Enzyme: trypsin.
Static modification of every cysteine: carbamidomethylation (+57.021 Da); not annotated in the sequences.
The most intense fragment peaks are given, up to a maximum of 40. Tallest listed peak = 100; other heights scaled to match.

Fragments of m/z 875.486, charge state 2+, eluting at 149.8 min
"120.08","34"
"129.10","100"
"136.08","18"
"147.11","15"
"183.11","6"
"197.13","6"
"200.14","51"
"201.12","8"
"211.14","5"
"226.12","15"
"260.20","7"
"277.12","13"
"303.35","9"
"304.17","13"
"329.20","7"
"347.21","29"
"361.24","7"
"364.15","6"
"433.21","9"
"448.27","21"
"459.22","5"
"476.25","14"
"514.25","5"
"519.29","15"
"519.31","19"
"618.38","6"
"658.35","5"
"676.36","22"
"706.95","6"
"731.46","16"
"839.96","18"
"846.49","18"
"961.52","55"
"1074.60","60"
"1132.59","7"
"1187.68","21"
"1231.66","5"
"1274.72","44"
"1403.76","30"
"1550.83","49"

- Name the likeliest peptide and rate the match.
  AKFESLIDDLVASTIK (prob. 0.99)

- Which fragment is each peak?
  [(120.08, "imm F"), (129.10, "y_1-18"), (147.11, "y_1"), (183.11, "b_2-17"), (200.14, "b_2"), (201.12, "SL internal"), (260.20, "y_2"), (277.12, "FE internal"), (329.20, "b_3-18"), (347.21, "b_3"), (361.24, "y_3"), (364.15, "FES internal"), (448.27, "y_4"), (459.22, "b_4-17"), (476.25, "b_4"), (519.31, "y_5"), (618.38, "y_6"), (658.35, "b_6-18"), (676.36, "b_6"), (731.46, "y_7"), (839.96, "y_15^2"), (846.49, "y_8"), (961.52, "y_9"), (1074.60, "y_10"), (1132.59, "b_10"), (1187.68, "y_11"), (1231.66, "b_11"), (1274.72, "y_12"), (1403.76, "y_13"), (1550.83, "y_14")]